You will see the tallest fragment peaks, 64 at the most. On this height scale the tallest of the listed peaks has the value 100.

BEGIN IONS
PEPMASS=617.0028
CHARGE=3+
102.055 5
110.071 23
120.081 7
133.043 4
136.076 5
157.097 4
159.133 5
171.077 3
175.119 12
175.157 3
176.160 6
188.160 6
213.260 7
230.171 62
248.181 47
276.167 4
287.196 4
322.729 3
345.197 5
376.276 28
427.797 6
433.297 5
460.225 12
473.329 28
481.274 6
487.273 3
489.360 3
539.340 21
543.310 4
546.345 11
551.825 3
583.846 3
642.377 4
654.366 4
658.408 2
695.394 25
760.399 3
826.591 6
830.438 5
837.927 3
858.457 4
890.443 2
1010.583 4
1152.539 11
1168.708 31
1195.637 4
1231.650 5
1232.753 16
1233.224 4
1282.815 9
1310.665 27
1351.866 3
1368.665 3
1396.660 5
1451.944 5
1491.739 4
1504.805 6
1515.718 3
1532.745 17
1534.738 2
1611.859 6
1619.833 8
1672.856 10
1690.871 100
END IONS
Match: [TMT6plex]-DDSSK[TMT6plex]GFDYK[TMT6plex]
Match confidence: 99%
Modifications: a TMT 6/10/11-plex tag on the N-terminus, a TMT 6/10/11-plex tag on K5 and a TMT 6/10/11-plex tag on K10
Theoretical neutral mass: 1847.9874 Da
Mass error: -0.4 ppm
Matched intensity: 31%
Bonds covered: 6 of 9
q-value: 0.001
Protein: S-adenosylmethionine synthase isoform type-2 (MAT2A, P31153)
Species: Homo sapiens
Specificity: one end was not made by the enzyme
Order not shown by the fragments: S3-K5, G6-F7
Fragment annotation: 376.276 = y1 | 539.340 = y2 | 654.366 = y3 | 858.457 = y5 | 695.394 = y8²⁺ | 1504.805 = y9 | 345.197 = b1 | 460.225 = b2 | 1195.637 = b7 | 1310.665 = b8 | 487.273 = b5-H2O²⁺ | 120.081 = Imm-F | 136.076 = Imm-Y | 230.171 = tag ion

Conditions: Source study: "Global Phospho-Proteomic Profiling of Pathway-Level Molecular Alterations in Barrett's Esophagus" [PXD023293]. The origin of the sample is Homo sapiens. Sample details: material: esophageal biopsy; multiplexed: Barrett's esophagus, paired adjacent normal and non-Barrett's control biopsies. Peptides were produced with trypsin as the protease. The instrument used was Q Exactive HF-X. These are deconvoluted peaks, so an ion of higher charge, the precursor included, can appear at its 1+ m/z.